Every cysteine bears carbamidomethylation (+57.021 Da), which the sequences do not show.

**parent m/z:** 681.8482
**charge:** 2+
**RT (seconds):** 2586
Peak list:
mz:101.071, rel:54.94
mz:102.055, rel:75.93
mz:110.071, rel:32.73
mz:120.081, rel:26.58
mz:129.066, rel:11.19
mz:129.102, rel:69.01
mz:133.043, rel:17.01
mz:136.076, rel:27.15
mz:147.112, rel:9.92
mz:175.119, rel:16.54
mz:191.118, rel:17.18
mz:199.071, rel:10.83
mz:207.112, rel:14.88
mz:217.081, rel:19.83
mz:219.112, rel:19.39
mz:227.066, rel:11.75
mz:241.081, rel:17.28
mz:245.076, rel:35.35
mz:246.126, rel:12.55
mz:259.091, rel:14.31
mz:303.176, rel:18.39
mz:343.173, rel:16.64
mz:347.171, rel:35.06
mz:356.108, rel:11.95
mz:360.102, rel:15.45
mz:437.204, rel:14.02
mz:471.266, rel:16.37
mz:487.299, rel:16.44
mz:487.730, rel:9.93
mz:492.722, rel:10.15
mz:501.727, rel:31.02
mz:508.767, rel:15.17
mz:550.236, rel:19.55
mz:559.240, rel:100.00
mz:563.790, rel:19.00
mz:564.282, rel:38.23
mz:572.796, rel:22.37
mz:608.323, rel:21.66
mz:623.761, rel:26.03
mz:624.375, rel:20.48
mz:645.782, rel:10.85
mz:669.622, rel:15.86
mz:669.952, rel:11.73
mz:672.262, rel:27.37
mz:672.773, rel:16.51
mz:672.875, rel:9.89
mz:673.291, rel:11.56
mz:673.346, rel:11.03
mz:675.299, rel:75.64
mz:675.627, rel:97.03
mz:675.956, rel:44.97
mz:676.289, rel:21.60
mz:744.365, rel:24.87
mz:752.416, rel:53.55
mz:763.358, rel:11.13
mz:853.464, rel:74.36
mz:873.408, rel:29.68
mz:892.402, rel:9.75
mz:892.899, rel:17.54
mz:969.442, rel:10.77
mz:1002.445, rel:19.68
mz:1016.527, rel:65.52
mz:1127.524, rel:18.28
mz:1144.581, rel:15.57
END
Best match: FAQYTGAHAIAGR, secure
Formula: C61H91N19O17; Calculated monoisotopic mass: 1361.6840 Da; Mass error: -1.6 ppm; Intensity explained: 33%; Bond coverage: 7 of 12; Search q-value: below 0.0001
Explained peaks:
* 175.119 = y1
* 303.176 = y3
* 487.299 = y5
* 752.416 = y8
* 853.464 = y9
* 1016.527 = y10
* 508.767 = y10(2+)
* 1144.581 = y11
* 572.796 = y11(2+)
* 219.112 = b2
* 347.171 = b3
* 563.790 = y11-18(2+)
* 564.282 = y11-17(2+)
* 191.118 = a2
* 101.071 = imm(Q)
* 110.071 = imm(H)
* 120.081 = imm(F)
* 136.076 = imm(Y)

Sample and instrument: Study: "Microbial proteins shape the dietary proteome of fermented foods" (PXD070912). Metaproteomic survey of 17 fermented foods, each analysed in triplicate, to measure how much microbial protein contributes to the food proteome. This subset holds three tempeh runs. Conditions of this sample: material: tempeh; extract: SDS lysate, S-Trap tryptic peptides. Enzymatic digestion was performed using trypsin. Spectra from Orbitrap Exploris 480, fragmentation method HCD.